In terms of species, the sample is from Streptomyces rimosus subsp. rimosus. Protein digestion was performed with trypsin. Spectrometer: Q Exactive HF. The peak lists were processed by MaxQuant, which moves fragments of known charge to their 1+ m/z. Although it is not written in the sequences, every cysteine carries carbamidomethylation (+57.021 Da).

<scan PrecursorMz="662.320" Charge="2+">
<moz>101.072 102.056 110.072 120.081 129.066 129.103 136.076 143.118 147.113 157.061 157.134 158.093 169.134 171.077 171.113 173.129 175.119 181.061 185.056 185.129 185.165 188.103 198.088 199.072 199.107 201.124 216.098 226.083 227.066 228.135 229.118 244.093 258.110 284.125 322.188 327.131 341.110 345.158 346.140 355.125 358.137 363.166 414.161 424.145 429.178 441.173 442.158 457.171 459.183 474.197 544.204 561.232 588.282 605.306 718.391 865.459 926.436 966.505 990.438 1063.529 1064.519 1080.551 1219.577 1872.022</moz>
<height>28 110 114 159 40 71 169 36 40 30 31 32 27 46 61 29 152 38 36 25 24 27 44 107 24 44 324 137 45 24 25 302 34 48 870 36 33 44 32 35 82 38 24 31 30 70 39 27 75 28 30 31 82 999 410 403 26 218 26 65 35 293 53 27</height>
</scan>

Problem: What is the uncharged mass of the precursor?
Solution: 1322.625 Da, calculated as (m/z − 1.00728) × 2.

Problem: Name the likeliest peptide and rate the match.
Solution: NENTFLPADFR
Confidence: 99%

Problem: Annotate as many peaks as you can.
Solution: {"y5": 605.31, "y2": 322.19, "y6": 718.39, "y7": 865.46, "a2": 216.10, "b2": 244.09, "y9": 1080.55, "y8": 966.51, "F immonium": 120.08, "y1": 175.12, "b2-H2O": 226.08, "E immonium": 102.06, "y5-NH3": 588.28, "b3": 358.14, "b4": 459.18, "b4-H2O": 441.17, "y9-NH3": 1063.53, "int. PAD": 284.13, "b2-NH3": 227.07, "int. NTF-H2O": 345.16, "b4-NH3": 442.16, "int. NTF": 363.17, "b3-NH3": 341.11, "y1-NH3": 158.09}

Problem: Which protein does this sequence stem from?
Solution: glycerophosphodiester phosphodiesterase (glpQ3, A0ABY3ZBL2), residues 328 to 338.

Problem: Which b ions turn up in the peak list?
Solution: b2, b3 and b4.